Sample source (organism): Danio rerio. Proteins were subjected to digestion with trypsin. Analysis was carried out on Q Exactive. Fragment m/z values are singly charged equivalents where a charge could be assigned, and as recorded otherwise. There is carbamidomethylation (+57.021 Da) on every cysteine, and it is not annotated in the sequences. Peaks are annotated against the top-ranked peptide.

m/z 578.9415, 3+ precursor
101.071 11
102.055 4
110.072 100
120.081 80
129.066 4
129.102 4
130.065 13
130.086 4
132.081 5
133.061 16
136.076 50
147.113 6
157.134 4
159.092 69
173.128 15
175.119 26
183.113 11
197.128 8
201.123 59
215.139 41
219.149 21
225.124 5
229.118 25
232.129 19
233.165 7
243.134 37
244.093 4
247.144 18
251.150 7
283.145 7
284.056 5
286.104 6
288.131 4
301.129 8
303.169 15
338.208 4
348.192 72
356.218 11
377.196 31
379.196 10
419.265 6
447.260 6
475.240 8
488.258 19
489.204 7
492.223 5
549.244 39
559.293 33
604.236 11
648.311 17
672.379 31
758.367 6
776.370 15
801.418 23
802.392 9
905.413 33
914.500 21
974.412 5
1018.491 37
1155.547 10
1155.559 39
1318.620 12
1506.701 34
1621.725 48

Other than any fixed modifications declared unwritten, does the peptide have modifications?
No modification to report.

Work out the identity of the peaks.
175.119 is y1+ +R, 377.196 is y3+ +AM, 492.223 is y4+ +D, 549.244 is y5+ +G, 648.311 is y6+ +V, 776.370 is y7+ +Q, 905.413 is y8+ +E, 1018.491 is y9+ +L, 1155.559 is y10+ +H, 1318.620 is y11+ +Y, 1506.701 is y13+ +ST, 1621.725 is y14+ +D, 229.118 is b2+ +ID, 758.367 is y7-H2O+, 201.123 is a2+, 215.139 is int. LE-CO, 225.124 is int. LE-H2O, 243.134 is int. LE, 244.093 is int. GDA, 251.150 is int. HL, 301.129 is int. YH, 101.071 is imm. Q, 102.055 is imm. E, 110.072 is imm. H, 136.076 is imm. Y

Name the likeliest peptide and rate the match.
  IDSTYHLEQVGDAMR - 99%

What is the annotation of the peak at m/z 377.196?
m/z 377.196 represents y3+, namely the last 3 residues (AMR), charge 1+.

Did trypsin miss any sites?
Count: 0.

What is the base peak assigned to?
Peak m/z 110.072 -> imm. H: the immonium ion of histidine.

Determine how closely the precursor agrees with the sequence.
The theoretical value, m/z 578.9420, yields a relative error of -0.9 ppm.